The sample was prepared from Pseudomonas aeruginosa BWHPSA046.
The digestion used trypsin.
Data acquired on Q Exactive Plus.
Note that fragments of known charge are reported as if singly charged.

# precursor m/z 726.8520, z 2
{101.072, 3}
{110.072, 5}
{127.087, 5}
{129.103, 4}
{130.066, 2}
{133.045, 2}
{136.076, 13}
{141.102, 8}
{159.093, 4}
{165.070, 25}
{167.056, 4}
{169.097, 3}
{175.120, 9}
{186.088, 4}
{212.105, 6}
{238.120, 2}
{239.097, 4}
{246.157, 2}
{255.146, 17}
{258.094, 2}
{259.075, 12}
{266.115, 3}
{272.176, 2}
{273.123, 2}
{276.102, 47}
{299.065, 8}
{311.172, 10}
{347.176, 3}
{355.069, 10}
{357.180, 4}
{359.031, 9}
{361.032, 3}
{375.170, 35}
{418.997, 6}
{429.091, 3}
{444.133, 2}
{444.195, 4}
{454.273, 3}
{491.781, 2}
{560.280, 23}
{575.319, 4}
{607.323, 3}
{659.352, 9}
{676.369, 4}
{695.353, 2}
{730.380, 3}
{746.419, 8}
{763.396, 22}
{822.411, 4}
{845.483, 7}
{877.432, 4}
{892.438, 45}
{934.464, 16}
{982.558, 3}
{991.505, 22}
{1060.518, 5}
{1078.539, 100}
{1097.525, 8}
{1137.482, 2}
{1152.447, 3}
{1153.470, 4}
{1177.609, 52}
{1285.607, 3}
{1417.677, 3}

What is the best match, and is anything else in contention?
1) M[Oxidation]QVSVESTSALER [99%]

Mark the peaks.
101.07 imm. Q, 175.12 y1, 212.11 b2-CH4SO, 258.09 b2-H2O, 259.08 b2-NH3, 276.10 b2, 311.17 b3-CH4SO, 347.18 a3, 375.17 b3, 444.20 b4-H2O, 575.32 y5, 676.37 y6, 763.40 y7, 892.44 y8, 991.51 y9, 1078.54 y10, 1177.61 y11

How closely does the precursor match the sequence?
Calculation gives m/z 726.8536, hence an error of -2.2 ppm.